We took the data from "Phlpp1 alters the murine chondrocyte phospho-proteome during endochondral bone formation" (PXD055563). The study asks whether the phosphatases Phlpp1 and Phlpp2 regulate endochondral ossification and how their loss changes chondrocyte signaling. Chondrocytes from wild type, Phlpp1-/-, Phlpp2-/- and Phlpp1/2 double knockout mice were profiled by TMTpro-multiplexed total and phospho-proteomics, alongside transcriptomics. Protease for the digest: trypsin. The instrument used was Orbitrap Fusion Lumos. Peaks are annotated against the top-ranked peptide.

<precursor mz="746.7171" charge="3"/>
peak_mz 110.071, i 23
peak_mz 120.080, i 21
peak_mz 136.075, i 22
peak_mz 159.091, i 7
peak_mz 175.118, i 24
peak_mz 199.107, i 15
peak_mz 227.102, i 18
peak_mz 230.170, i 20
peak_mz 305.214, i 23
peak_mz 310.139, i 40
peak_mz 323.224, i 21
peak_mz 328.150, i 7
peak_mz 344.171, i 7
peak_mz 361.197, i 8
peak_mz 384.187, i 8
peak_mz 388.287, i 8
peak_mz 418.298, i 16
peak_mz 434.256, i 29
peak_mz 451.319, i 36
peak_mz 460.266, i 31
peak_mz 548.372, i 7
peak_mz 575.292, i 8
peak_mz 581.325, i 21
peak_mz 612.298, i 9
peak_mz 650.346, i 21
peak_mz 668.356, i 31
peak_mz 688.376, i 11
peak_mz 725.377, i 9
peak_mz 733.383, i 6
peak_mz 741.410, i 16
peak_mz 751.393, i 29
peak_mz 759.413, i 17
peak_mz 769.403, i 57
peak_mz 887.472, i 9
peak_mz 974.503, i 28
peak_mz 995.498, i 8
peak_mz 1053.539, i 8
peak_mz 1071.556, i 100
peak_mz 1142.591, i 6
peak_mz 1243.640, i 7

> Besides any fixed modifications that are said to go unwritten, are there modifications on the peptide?
Yes, it is modified: a TMTpro tag on the N-terminus.

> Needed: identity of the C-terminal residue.
Arginine [R].

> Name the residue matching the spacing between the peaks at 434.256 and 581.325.
The residue mass of phenylalanine (F) is 147.068, which matches the gap of 147.069.

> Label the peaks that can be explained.
  175.118 y1
  361.197 y2
  460.266 y3
  575.292 y4
  688.376 y5
  759.413 y6
  887.472 y7
  974.503 y8
  1071.556 y9
  1142.591 y10
  1243.640 y11
  434.256 b1
  581.325 b2
  668.356 b3
  769.403 b4
  995.498 b6
  344.171 y2-NH3
  741.410 y6-H2O
  1053.539 y9-H2O
  650.346 b3-H2O
  751.393 b4-H2O
  199.107 TP internal
  227.102 PE internal
  310.139 TPE-H2O internal
  328.150 TPE internal
  384.187 APSQ internal
  612.298 PSQALD internal
  120.080 Imm-F
  159.091 Imm-W
  305.214 intact tag

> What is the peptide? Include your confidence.
[TMTpro]-EFSTPETAPSQALDVWR
Estimated probability: 99%